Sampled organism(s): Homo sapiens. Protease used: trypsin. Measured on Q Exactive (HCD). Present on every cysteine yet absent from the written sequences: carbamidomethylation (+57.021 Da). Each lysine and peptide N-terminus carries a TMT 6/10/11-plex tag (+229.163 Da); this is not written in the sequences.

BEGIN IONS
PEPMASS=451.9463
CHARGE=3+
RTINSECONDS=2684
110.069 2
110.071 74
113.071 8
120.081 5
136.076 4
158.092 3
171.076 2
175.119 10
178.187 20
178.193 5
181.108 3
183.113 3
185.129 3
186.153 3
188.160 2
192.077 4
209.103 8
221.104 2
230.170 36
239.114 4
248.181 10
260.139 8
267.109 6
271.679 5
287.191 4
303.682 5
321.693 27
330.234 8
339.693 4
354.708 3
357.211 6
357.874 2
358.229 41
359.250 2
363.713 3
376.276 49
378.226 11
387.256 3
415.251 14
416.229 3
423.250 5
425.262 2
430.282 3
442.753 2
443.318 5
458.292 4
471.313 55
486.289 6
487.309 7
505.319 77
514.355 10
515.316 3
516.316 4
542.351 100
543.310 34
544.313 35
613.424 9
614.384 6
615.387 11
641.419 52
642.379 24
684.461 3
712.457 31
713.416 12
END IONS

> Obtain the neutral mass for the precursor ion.
Result 1352.817 Da; calc: (m/z − 1.00728) × 3.

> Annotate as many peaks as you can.
y(1) +K (376.276); y(2) +E (505.319); y(3) +H (642.379); y(3)²⁺ (321.693); y(4) +A (713.416); y(4)²⁺ (357.211); b(1) +Q (358.229); b(2) +L (471.313); b(3) +A (542.351); b(4) +V (641.419); b(5) +A (712.457); b(6)²⁺ +H (425.262); y(1)-NH3 (359.250); y(2)-H2O (487.309); a(1) (330.234); a(2) (443.318); a(3) (514.355); a(4) (613.424); a(5) (684.461); int(AH-CO) (181.108); int(LA) (185.129); int(AH) (209.103); int(HE-CO) (239.114); int(HE) (267.109); immonium H (110.071); whole tag (230.170)

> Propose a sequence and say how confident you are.
QLAVAHEK
Certainty: 99%

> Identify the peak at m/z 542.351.
Ion b(3) is the peak at m/z 542.351: the first 3 residues (QLA), charge 1+.